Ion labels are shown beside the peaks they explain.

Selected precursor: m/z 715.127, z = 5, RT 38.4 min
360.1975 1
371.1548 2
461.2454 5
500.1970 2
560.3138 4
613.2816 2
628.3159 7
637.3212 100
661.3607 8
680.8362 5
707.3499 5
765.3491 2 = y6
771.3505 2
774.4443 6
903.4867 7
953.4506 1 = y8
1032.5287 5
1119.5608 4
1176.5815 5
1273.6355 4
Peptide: SGSSHASQDASVSYPQHHVGNLSPTSTSPNSYER (0.60)

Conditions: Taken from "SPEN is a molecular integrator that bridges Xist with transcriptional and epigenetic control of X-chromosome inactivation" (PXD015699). The specimen is from Mus musculus. Sample conditions: material: nuclear extract; extract: GFP-trap immunoprecipitate. Digestion was done with trypsin. MS instrument: Q Exactive HF-X | fragmentation: HCD.